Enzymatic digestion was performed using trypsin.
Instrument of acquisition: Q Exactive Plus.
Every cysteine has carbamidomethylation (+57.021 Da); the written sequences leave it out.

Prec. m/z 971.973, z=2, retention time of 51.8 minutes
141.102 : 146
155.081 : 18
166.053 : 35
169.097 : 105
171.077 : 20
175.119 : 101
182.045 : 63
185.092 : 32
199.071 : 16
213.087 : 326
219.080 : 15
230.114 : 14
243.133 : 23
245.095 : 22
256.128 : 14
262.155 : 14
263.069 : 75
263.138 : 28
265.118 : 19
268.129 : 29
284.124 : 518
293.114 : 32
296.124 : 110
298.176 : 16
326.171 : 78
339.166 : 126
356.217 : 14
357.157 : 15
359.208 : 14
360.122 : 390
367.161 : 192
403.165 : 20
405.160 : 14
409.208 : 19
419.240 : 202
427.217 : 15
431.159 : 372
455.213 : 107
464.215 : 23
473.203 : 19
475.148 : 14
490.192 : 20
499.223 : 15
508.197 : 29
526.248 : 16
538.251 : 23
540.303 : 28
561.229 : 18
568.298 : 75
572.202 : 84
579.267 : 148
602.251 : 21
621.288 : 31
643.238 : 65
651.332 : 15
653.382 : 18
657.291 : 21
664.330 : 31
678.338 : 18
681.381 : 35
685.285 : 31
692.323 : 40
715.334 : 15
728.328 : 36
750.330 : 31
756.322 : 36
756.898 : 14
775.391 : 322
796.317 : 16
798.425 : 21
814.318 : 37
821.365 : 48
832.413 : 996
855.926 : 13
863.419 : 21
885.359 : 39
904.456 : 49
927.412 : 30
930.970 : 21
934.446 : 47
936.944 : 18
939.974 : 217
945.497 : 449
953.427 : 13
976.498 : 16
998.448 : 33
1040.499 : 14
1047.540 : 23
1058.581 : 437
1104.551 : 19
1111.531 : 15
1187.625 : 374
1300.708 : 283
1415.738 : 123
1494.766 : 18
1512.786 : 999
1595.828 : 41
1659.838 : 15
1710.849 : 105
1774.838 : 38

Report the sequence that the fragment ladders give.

The precursor appears at m/z 971.973 with charge 2+; its neutral mass is 1941.931 Da.

Starting from water plus a proton (19.018), the y series reads from the C-terminus:
y1 175.119: +156.101 = R
y3 419.240: +244.121 = a mass that would fit F + P, or L/I + M
y4 579.267: +160.027 = C(+57.02)
y5 678.338: +99.071 = V
y6 775.391: +97.053 = P
y7 832.413: +57.022 = G
y8 945.497: +113.084 = L/I
y9 1058.581: +113.084 = L/I
y10 1187.625: +129.044 = E
y11 1300.708: +113.083 = L/I
y12 1415.738: +115.030 = D
y13 1512.786: +97.048 = P
y15 1774.838: +262.052 = a mass that would fit D + M(+15.99)
How far from the last y ion to MH+? 168.10 = a mass that would fit A + P

b ions read from the N-terminal end; the starting point is a proton (1.007):
b2 169.097: +168.090 = a mass that would fit A + P
b3 284.124: +115.027 = D
b4 431.159: +147.035 = M(+15.99)
b6 643.238: +212.079 = a mass that would fit D + P
b7 756.322: +113.084 = L/I
b8 885.359: +129.037 = E
b9 998.448: +113.089 = L/I
b10 1111.531: +113.083 = L/I

The steps fix [168.090 Da]DM[Oxidation]PDLELLGPVC[244.121 Da]R, where a mass stands for residues that they leave open. L = Leu or Ile.

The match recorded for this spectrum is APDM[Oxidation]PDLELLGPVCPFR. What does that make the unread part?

Gap 168.090 -> AP (168.090)
Gap 244.121 -> PF (244.121)
Whole peptide: calculated 1941.933 Da, measured 1941.931.

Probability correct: 99%
Fragment annotation: 141.102 a2, 155.081 internal GP, 169.097 b2, 175.119 y1, 185.092 internal PD-CO, 213.087 internal PD, 243.133 internal LE, 245.095 internal M[Oxidation]P, 256.128 a3, 263.069 internal DM[Oxidation], 284.124 b3, 326.171 internal PDL, 356.217 internal LEL, 357.157 internal PVC, 360.122 internal PDM[Oxidation], 367.161 b4-CH4SO, 403.165 a4, 405.160 internal CPF, 419.240 y3, 431.159 b4, 455.213 internal PDLE, 464.215 b5-CH4SO, 473.203 internal M[Oxidation]PDL, 475.148 internal DM[Oxidation]PD, 568.298 internal PDLEL, 572.202 internal PDM[Oxidation]PD, 579.267 y4, 643.238 b6, 678.338 y5, 681.381 internal PDLELL, 685.285 internal PDM[Oxidation]PDL, 692.323 b7-CH4SO, 728.328 a7, 756.322 b7, 756.898 y13 2+, 775.391 y6, 821.365 b8-CH4SO, 832.413 y7, 885.359 b8, 934.446 b9-CH4SO, 939.974 p-CH4SO 2+, 945.497 y8, 998.448 b9, 1047.540 b10-CH4SO, 1058.581 y9, 1104.551 b11-CH4SO, 1111.531 b10, 1187.625 y10, 1300.708 y11, 1415.738 y12, 1494.766 y13-H2O, 1512.786 y13, 1595.828 y14-CH4SO, 1710.849 y15-CH4SO, 1774.838 y15